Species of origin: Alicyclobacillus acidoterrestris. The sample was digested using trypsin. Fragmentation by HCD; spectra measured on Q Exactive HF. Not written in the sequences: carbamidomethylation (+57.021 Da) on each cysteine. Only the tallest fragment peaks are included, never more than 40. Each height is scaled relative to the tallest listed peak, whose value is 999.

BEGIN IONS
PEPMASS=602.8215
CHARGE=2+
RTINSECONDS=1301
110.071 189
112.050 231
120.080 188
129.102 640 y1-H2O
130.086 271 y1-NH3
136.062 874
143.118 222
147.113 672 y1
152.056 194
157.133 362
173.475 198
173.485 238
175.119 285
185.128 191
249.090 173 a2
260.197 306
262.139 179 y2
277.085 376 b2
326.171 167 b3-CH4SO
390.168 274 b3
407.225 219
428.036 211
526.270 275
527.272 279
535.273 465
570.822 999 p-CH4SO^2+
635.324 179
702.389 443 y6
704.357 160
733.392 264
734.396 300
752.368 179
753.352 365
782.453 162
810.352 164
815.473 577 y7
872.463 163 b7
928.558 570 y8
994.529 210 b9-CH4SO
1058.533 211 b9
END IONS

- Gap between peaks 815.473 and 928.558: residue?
  For a gap of 113.085, the match is leucine or isoleucine (L/I), with residue mass 113.084.

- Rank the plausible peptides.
  M(ox)ELINRVADK
Confidence in the match: 0.99

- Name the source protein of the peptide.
  HU family DNA-binding protein (K1I37_01380, A0A9E6ZJ73), residues 29 to 38.